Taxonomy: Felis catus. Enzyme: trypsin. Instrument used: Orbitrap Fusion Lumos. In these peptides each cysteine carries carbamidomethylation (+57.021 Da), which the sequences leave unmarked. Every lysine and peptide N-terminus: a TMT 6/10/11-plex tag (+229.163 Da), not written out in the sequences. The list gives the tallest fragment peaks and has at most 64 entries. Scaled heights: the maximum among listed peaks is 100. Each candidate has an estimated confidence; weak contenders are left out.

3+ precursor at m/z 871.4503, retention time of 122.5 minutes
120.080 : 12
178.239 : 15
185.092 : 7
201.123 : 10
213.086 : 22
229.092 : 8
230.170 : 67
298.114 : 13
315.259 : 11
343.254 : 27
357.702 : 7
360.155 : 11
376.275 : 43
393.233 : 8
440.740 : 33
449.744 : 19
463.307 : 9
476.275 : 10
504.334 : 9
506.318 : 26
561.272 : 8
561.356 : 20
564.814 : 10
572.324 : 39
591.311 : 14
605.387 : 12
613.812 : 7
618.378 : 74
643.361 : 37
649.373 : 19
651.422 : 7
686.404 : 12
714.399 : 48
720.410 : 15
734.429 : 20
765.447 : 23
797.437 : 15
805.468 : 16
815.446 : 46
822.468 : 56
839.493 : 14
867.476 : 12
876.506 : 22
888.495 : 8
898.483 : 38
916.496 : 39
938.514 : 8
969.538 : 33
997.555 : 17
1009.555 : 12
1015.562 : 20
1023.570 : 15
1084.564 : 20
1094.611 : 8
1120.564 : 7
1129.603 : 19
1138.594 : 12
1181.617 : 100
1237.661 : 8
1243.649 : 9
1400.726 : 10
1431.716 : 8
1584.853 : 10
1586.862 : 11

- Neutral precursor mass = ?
  That works out to 2611.329 Da: (m/z − 1.00728) × 3.

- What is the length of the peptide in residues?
  22 residues.

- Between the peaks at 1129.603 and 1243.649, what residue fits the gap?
  gap=114.046; residue=asparagine (N); residue mass=114.043

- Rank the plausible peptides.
  #1 IGGDAATTVNNSTPDFGFGGQK [firm, 99%]

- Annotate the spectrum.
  [(120.080, "imm F"), (185.092, "int PD-CO"), (201.123, "int TV"), (213.086, "int PD"), (229.092, "int NN"), (230.170, "tag ion"), (315.259, "a(1)+"), (343.254, "b(1)+"), (360.155, "int PDF"), (376.275, "y(1)+"), (504.334, "y(2)+"), (561.356, "y(3)+"), (572.324, "b(4)+"), (591.311, "y(9)++"), (618.378, "y(4)+"), (643.361, "b(5)+"), (686.404, "a(6)+"), (714.399, "b(6)+"), (765.447, "y(5)+"), (797.437, "b(7)-H2O+"), (815.446, "b(7)+"), (822.468, "y(6)+"), (888.495, "a(8)+"), (898.483, "b(8)-H2O+"), (916.496, "b(8)+"), (969.538, "y(7)+"), (997.555, "b(9)-H2O+"), (1015.562, "b(9)+"), (1084.564, "y(8)+"), (1129.603, "b(10)+"), (1181.617, "y(9)+"), (1243.649, "b(11)+"), (1431.716, "b(13)+")]

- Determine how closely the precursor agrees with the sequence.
  Theory gives m/z 871.4501; the error is then +0.3 ppm.